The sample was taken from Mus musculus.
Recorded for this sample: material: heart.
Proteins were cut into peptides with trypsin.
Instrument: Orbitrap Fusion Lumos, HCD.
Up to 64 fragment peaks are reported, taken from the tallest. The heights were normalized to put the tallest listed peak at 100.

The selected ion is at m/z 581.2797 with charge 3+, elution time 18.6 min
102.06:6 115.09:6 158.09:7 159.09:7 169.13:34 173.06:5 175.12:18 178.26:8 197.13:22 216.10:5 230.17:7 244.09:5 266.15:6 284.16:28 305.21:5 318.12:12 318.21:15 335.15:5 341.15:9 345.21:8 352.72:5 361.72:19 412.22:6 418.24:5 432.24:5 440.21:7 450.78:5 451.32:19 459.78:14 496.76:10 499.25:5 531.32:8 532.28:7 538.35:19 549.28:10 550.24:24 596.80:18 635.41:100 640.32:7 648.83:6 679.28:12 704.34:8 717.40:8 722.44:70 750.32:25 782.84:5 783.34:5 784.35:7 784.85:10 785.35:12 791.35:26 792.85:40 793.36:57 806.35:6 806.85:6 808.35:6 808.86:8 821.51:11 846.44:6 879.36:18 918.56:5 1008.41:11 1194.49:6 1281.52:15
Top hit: [+304.2071]-RSWEEAESQC[+57.0215]R
Probability: 99%
Mods: a TMTpro tag on the N-terminus and carbamidomethylation on C10
Elemental formula: C65[13C]7H113N21[15N]2O25S
Backbone bonds with an ion: 10 of 10
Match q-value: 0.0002
Protein: Brevican core protein (Bcan, Q61361)
Organism: Mus musculus
Order taken from the database: none
Fragment matches:
imm(E)	102.06
y1-NH3	158.09
imm(W)	159.09
y1	175.12
intact tag	305.21
y2-NH3	318.12
y2	335.15
b4^2	432.24
b5^2	496.76
b2-NH3	531.32
b6^2	532.28
y4	550.24
b7^2	596.80
b8^2	640.32
y5	679.28
b9^2	704.34
b3-NH3	717.40
y6	750.32
b4-NH3	846.44
y7	879.36
y8	1008.41
y9	1194.49
y10	1281.52